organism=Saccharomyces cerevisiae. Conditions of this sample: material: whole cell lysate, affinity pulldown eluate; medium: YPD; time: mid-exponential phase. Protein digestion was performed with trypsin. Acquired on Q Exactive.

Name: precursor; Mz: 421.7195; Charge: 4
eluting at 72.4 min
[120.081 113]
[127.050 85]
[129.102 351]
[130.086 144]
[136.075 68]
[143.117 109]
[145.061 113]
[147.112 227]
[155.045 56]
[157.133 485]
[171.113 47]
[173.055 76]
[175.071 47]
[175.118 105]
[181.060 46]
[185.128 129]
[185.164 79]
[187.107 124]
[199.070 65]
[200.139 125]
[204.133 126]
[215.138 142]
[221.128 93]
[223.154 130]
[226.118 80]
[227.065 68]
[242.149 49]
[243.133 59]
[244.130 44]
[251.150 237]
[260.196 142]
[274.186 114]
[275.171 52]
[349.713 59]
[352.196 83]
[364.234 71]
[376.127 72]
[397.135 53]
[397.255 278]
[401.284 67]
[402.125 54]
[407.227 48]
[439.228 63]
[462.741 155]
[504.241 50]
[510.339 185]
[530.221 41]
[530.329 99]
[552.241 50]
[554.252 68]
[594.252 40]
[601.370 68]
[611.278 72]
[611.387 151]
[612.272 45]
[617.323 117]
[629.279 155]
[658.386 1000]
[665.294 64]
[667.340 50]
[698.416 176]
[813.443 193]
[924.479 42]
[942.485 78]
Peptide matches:
1. DGNDKVLEDSTIHIK (99%)
Calculated mass: 1682.8475 Da
Matched intensity: 37%
Neutral mass: 1682.849 Da
Stretches of unproven order: D1-G2, N3-D4, V6-L7
Labelled peaks: y(1) +K at 147.112, y(2) +I at 260.196, y(3) +H at 397.255, y(4) +I at 510.339, y(5) +T at 611.387, y(6) +S at 698.416, y(6)²⁺ at 349.713, y(7) +D at 813.443, y(7)²⁺ at 407.227, y(8) +E at 942.485, b(2) +DG at 173.055, b(4) +ND at 402.125, b(5) +K at 530.221, y(1)-H2O at 129.102, y(1)-NH3 at 130.086, y(8)-H2O at 924.479, y(8)-H2O²⁺ at 462.741, b(2)-H2O at 155.045, b(6)-H2O at 611.278, a(2) at 145.061, internal TIH at 352.196, internal IHI at 364.234, internal STIH at 439.228